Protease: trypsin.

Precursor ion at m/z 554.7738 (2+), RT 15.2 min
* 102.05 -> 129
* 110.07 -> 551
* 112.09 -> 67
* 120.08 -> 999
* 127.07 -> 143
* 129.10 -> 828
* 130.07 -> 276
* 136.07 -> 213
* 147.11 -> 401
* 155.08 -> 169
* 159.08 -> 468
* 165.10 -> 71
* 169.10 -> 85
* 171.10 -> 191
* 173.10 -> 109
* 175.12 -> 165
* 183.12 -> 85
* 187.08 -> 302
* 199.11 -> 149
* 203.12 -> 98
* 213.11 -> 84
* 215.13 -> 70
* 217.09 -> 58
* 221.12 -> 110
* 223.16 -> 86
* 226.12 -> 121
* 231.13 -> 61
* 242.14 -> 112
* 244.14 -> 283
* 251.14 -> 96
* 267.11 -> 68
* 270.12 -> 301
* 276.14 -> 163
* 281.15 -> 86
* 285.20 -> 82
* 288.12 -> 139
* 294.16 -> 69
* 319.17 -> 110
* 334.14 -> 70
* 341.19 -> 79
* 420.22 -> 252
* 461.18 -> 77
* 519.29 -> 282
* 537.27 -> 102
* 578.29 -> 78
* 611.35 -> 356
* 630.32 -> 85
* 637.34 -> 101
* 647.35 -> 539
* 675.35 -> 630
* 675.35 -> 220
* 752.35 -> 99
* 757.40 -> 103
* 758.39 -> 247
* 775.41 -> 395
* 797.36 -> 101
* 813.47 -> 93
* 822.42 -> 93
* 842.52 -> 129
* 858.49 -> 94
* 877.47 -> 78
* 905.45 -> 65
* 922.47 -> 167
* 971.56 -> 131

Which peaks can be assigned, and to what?
y1: 175.12
y3: 319.17
y4: 420.22
y5: 519.29
y6: 647.35
y7: 775.41
y8: 922.47
b3: 334.14
y6-17: 630.32
y7-18: 757.40
y8-17: 905.45
imm. R-17: 112.09
imm. F: 120.08

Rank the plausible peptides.
DAFQQVTGSR
Confidence: secure

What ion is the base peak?
You are looking at imm. F at m/z 120.08, which corresponds to the immonium ion of phenylalanine.

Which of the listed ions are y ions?
y1, y3, y4, y5, y6, y7 and y8.

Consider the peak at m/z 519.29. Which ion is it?
m/z 519.29 is due to y5, that is, the last 5 residues (VTGSR), charge 1+.